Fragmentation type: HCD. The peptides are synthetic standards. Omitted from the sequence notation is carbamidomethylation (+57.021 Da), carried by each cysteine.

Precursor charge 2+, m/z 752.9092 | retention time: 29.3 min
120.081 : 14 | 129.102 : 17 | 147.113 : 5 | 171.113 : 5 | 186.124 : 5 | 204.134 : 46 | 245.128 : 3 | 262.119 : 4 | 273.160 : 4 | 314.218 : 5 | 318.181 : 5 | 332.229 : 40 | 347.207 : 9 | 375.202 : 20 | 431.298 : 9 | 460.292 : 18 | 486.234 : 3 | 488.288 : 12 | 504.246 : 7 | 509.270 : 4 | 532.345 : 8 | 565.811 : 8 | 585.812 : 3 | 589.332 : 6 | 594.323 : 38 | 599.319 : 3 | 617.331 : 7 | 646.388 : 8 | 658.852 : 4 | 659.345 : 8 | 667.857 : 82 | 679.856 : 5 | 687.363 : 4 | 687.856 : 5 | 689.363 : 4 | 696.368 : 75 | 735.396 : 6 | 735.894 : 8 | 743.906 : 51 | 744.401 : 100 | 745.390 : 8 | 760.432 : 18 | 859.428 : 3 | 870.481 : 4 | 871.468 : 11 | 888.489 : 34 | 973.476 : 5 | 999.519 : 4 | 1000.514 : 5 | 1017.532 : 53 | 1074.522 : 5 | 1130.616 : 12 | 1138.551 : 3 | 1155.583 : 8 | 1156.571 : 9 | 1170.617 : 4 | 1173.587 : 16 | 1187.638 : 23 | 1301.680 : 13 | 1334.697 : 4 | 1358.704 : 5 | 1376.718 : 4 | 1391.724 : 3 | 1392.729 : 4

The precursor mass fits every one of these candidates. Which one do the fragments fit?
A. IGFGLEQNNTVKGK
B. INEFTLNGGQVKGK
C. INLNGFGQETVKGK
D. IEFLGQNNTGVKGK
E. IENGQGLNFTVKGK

Option A. Ion matches (b and y): 31 for A, 12 for B, 14 for C, 11 for D and 13 for E.

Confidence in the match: secure
Peak annotations:
m/z 147.113: y1
m/z 204.134: y2
m/z 332.229: y3
m/z 431.298: y4
m/z 532.345: y5
m/z 646.388: y6
m/z 760.432: y7
m/z 888.489: y8
m/z 1017.532: y9
m/z 509.270: y9 2+
m/z 1130.616: y10
m/z 565.811: y10 2+
m/z 1187.638: y11
m/z 594.323: y11 2+
m/z 1334.697: y12
m/z 667.857: y12 2+
m/z 1391.724: y13
m/z 696.368: y13 2+
m/z 171.113: b2
m/z 318.181: b3
m/z 375.202: b4
m/z 488.288: b5
m/z 617.331: b6
m/z 745.390: b7
m/z 859.428: b8
m/z 973.476: b9
m/z 1074.522: b10
m/z 1173.587: b11
m/z 1301.680: b12
m/z 1358.704: b13
m/z 679.856: b13 2+
m/z 129.102: y1-H2O
m/z 186.124: y2-H2O
m/z 314.218: y3-H2O
m/z 870.481: y8-H2O
m/z 871.468: y8-NH3
m/z 999.519: y9-H2O
m/z 1000.514: y9-NH3
m/z 1170.617: y11-NH3
m/z 585.812: y11-NH3 2+
m/z 658.852: y12-H2O 2+
m/z 659.345: y12-NH3 2+
m/z 687.363: y13-H2O 2+
m/z 687.856: y13-NH3 2+
m/z 599.319: b6-H2O
m/z 1155.583: b11-H2O
m/z 1156.571: b11-NH3
m/z 347.207: a4
m/z 460.292: a5
m/z 589.332: a6
m/z 743.906: parent-H2O 2+
m/z 744.401: parent-NH3 2+
m/z 262.119: GFG internal
m/z 120.081: imm F
m/z 1392.729: y13 iso1